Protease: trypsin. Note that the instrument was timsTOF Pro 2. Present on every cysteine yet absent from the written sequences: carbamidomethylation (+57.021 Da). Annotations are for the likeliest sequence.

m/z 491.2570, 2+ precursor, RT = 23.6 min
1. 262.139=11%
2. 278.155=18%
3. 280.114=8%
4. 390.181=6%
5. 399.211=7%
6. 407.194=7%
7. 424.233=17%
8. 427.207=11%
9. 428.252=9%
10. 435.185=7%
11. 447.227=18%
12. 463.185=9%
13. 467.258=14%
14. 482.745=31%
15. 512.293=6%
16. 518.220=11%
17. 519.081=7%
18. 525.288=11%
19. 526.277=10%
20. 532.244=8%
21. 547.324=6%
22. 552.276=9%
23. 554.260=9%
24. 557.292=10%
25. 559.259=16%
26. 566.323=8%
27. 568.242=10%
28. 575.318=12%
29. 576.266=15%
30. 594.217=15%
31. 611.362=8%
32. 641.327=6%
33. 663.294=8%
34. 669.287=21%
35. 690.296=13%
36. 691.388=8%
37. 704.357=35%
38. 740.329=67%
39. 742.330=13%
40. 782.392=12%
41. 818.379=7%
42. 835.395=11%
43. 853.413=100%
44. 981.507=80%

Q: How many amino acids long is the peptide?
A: The peptide is 8 residues long.

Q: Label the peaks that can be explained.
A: 278.155 [y2], 407.194 [y3], 427.207 [y7²⁺], 428.252 [b4], 482.745 [p-NH3²⁺], 547.324 [a5], 554.260 [y4], 575.318 [b5], 669.287 [y5], 704.357 [b6], 740.329 [y6], 818.379 [b7-NH3], 835.395 [b7], 853.413 [y7], 981.507 [p]

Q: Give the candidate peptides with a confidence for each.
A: KIADFEMK, probability 0.99